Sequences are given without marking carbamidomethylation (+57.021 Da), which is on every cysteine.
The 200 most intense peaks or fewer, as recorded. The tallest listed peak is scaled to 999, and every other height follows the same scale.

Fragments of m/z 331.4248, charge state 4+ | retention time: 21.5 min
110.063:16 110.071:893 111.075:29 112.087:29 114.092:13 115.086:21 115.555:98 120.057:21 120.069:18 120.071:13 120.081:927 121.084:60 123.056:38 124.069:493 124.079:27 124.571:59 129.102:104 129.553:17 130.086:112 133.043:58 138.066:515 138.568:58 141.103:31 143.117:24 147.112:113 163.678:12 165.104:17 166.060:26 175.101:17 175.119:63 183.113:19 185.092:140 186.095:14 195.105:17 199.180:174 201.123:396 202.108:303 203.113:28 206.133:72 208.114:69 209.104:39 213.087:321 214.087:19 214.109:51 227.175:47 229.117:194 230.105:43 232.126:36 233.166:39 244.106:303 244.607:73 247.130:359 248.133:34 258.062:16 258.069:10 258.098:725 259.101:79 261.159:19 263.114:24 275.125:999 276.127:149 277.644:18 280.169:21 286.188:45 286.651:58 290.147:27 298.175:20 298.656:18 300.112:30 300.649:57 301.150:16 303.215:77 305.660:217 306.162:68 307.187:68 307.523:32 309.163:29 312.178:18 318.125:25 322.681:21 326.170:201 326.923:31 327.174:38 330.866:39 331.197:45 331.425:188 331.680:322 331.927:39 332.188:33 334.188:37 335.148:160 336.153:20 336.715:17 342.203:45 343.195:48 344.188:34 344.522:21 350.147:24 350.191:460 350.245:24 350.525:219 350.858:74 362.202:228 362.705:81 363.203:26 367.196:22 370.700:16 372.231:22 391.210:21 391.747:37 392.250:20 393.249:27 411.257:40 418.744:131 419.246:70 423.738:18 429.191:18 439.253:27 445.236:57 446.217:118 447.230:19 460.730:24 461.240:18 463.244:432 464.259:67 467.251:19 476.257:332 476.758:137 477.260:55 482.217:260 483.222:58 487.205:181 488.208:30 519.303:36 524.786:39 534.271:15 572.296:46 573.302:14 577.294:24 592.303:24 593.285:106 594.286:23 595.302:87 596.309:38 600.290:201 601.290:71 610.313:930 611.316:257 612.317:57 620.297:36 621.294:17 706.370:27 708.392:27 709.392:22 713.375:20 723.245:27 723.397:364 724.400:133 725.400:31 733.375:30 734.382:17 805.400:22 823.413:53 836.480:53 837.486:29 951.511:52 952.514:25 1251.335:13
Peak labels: b2 (275.125) | y4 (610.313) | immonium F (120.081) | immonium H (110.071) | b2^2 (138.066) | y8^3 (350.191) | y3 (463.244) | int. DL-CO (201.123) | y5 (723.397) | a2 (247.130) | y7^2 (476.257) | int. PD (213.087) | b4^2 (244.106) | y4 13C (611.316) | y5^2 (362.202) | y8^3 13C (350.525) | y4^2 (305.660) | b5 (600.290) | int. PDL (326.170) | int. DL (229.117) | precursor^4 (331.425) | b4 (487.205) | int. LI-CO (199.180) | b2 13C (276.127) | int. PD-CO (185.092) | y7^2 13C (476.758) | y5 13C (724.400) | y6^2 (418.744) | y3-NH3 (446.217) | y1 (147.112) | y1-NH3 (130.086) | y4-NH3 (593.285) | y1-H2O (129.102) | y5^2 13C (362.705) | y2 (303.215) | y8^3 13C2 (350.858) | b4^2 13C (244.607) | b5 13C (601.290) | y6^2 13C (419.246) | y4^2 13C (306.162) | immonium F 13C (121.084) | b2^2 13C (138.568) | immonium C(cam) (133.043) | b5^2 (300.649) | y4 13C2 (612.317) | y3-H2O (445.236) | y7^2 13C2 (477.260) | y6 (836.480) | y7 (951.511) | int. LI (227.175) | a5 (572.296) | y2-NH3 (286.188) | int. DLI (342.203) | y8^2 (524.786) | int. IF-CO (233.166) | precursor-H2O^4 13C (327.174) | y3^2 (232.126) | a2 13C (248.133) | y5 13C2 (725.400) | precursor-H2O^4 (326.923) | b4 13C (488.208) | immonium H 13C (111.075) | immonium R-NH3 (112.087) | y6 13C (837.486) | y5-NH3 (706.370) | int. PDLI (439.253) | y5^2 13C2 (363.203) | y7 13C (952.514) | int. IFCR (577.294) | int. HPD (350.147) | y4-H2O (592.303) | y4-NH3 13C (594.286) | b6 (713.375) | y7-H2O^2 (467.251) | int. IF (261.159) | b5^2 13C (301.150) | int. LIFC (534.271) | a5 13C (573.302) | int. PD-CO 13C (186.095)
Likeliest peptide: HHPDLIFCRK - 0.99
Modified residues: only the fixed ones; Molecular formula: C59H91N19O14S; Calculated monoisotopic mass: 1321.6714 Da; Precursor mass error: -1.0 ppm; Intensity explained: 72%; Bond coverage: 8 of 9; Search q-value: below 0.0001; Source protein: PHD finger-like domain-containing protein 5A (PHF5A, Q7RTV0); Taxon: Homo sapiens; Neutral mass: 1321.670 Da

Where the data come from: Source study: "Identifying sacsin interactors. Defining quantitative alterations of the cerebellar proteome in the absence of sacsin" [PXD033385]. Species listed for the study: Homo sapiens and Mus musculus. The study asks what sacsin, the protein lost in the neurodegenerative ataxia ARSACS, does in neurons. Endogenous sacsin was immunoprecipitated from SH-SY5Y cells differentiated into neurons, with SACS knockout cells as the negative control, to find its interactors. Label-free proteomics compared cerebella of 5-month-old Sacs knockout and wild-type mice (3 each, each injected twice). The sample: strain: C57BL/6; material: cerebellum; genotype: wild type; extract: whole tissue lysate (8 M urea); method: Orbitrap Exploris 480. Proteins were subjected to digestion with trypsin. Fragmentation method: HCD.